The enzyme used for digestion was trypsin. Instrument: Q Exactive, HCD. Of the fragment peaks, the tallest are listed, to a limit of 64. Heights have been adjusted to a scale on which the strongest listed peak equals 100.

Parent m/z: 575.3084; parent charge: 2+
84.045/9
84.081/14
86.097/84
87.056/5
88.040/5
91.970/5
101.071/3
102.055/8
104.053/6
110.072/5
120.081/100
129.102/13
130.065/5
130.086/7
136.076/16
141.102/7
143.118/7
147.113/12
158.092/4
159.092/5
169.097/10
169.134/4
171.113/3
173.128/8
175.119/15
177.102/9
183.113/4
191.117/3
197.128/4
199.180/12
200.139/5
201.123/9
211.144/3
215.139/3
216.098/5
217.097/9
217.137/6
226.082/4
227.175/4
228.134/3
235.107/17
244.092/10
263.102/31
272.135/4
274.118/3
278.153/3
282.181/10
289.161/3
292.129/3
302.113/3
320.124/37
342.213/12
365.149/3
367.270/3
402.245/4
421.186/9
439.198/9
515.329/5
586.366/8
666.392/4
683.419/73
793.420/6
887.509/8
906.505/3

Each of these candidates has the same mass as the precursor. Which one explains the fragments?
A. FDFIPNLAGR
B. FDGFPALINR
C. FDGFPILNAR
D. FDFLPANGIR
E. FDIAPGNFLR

Option B.

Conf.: firm
Fragment ions: {"immonium L/I": 86.10, "immonium N": 87.06, "immonium D": 88.04, "immonium F": 120.08, "int(PA-CO)": 141.10, "y1-NH3": 158.09, "int(PA)": 169.10, "y1": 175.12, "int(LI-CO)": 199.18, "int(IN-CO)": 200.14, "int(LI)": 227.18, "int(IN)": 228.13, "a2": 235.11, "b2": 263.10, "y2-NH3": 272.14, "int(PAL)": 282.18, "y2": 289.16, "a3": 292.13, "b3-H2O": 302.11, "b3": 320.12, "y6++": 342.21, "y3": 402.25, "y4": 515.33, "y5": 586.37, "y6-NH3": 666.39, "y6": 683.42, "y8": 887.51}